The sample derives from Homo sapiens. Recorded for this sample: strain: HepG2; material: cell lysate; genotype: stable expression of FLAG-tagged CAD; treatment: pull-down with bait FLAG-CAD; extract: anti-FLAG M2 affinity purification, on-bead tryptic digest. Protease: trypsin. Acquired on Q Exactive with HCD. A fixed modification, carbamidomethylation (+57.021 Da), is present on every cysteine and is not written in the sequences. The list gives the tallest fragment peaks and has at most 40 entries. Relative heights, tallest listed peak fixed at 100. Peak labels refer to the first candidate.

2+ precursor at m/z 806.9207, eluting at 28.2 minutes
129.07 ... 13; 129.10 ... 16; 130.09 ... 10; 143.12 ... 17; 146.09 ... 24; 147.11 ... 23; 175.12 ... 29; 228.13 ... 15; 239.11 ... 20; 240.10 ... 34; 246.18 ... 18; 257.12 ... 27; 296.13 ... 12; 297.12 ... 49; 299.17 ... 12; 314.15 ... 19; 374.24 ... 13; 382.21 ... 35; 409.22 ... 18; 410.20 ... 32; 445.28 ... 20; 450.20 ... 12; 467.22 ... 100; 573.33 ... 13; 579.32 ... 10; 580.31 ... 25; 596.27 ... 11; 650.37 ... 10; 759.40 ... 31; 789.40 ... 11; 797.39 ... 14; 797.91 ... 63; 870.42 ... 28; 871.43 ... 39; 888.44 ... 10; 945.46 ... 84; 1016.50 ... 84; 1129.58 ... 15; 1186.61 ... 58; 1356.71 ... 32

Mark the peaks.
y1 +K 147.11
y2 +V 246.18
y3 +Q 374.24
y4 +A 445.28
y5 +Q 573.33
y7 +GE 759.40
y8 +E 888.44
y9 +G 945.46
y10 +A 1016.50
y11 +L 1129.58
y12 +G 1186.61
y14 +GL 1356.71
b2 +QQ 257.12
b3 +G 314.15
y1-18 129.10
y1-17 130.09
b2-18 239.11
b2-17 240.10
b3-18 296.13
b3-17 297.12
b4-18 409.22
b4-17 410.20
b5-17 467.22
b6-18 579.32
b6-17 580.31
b7-18 650.37
prec-18(2+) 797.91
int. AG 129.07
int. QV 228.13
int. QGL 299.17

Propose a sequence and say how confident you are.
QQGLGLAGEGEQAQVK
Confidence: 0.99

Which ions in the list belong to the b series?
b2 and b3.

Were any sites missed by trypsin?
None.